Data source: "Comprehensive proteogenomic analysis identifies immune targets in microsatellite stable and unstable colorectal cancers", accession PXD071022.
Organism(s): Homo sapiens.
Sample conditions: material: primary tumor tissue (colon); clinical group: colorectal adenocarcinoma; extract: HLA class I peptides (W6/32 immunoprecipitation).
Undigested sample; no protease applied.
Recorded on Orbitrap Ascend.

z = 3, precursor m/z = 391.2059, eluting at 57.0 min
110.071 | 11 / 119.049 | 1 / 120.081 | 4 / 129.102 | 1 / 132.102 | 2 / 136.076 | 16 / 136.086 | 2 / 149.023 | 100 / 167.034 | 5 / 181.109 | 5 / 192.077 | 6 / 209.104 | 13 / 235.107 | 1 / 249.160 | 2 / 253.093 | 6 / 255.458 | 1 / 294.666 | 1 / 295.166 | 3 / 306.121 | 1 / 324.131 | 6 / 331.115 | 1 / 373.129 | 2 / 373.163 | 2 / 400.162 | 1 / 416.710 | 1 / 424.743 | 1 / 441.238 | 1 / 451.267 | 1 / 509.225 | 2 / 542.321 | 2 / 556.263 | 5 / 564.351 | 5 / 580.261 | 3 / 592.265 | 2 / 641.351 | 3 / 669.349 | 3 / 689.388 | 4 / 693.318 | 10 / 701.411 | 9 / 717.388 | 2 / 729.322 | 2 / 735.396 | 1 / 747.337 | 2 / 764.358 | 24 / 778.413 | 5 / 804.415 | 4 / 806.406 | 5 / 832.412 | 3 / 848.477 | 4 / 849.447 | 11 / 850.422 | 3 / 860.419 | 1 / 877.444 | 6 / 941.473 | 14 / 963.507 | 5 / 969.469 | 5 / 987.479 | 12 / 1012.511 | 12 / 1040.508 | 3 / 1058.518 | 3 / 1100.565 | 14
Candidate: AHDFHRIYI
Confidence: 99%
Calculated monoisotopic mass: 1170.5934 Da
Matched intensity: 43%
Bond coverage: 8 of 8
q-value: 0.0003
Order not fixed by the main ion series: none
Identified fragments:
110.071: immonium H
120.081: immonium F
132.102: y(1)
136.076: immonium Y
181.109: a(2)
209.104: b(2)
295.166: y(2)
306.121: b(3)-18
324.131: b(3)
400.162: internal HDF
424.743: y(6)(2+)
441.238: internal FHR
556.263: internal DFHR
564.351: y(4)
701.411: y(5)
747.337: b(6)-17
764.358: b(6)
848.477: y(6)
849.447: a(7)
860.419: b(7)-17
877.444: b(7)
963.507: y(7)
1012.511: a(8)
1040.508: b(8)
1100.565: y(8)